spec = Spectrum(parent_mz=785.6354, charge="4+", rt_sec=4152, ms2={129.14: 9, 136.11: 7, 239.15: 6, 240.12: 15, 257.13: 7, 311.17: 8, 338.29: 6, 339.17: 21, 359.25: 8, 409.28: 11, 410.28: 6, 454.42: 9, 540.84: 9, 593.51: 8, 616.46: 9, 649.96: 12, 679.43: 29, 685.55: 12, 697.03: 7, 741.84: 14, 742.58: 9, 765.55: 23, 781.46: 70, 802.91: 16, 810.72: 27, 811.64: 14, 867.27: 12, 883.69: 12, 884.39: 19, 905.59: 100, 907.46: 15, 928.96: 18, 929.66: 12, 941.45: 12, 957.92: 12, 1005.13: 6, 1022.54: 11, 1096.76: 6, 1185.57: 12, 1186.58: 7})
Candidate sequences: {"QQVAPM(ox)DDETGKELVLALYDYQEKSPR": "confident, 99%"}
Elemental formula: C136H215N35O48S
Monoisotopic mass: 3138.5179 Da
Precursor mass error: -1.7 ppm
Bonds covered: 10 of 26
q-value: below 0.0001
From protein: Spectrin alpha chain, non-erythrocytic 1 (Sptan1, P16546)
Residues whose order the peaks leave open: P5-T10, G11-L16, A17-L18, Y21-Q22, E23-K24, S25-R27
Assignments: {"359.25": "y_3", "616.46": "y_5", "907.46": "y_7", "454.42": "y_7 2+", "1022.54": "y_8", "1185.57": "y_9", "593.51": "y_9 2+", "685.55": "y_11 2+", "1005.13": "y_17 2+", "905.59": "y_23 3+", "928.96": "y_24 3+", "257.13": "b_2", "129.14": "b_2 2+", "239.15": "b_2-H2O", "240.12": "b_2-NH3", "338.29": "b_3-H2O", "339.17": "b_3-NH3", "409.28": "b_4-H2O", "884.39": "b_8-NH3", "649.96": "y_10 2+ or b_12-H2O 2+", "781.46": "parent-H2O 4+", "136.11": "immonium Y", "1186.58": "y_9 M+1"}

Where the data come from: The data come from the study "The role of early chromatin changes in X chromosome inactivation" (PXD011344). This sample is of Mus musculus origin. Sample details: strain: TX1072 female embryonic stem cell line or derived clone; material: embryonic stem cell nuclear extract; extract: anti-FLAG immunoprecipitation, on-bead digest. Proteins were digested with trypsin. For these measurements the instrument was Orbitrap Fusion and fragmentation was done by HCD. Fragment tolerance: 0.5 m/z.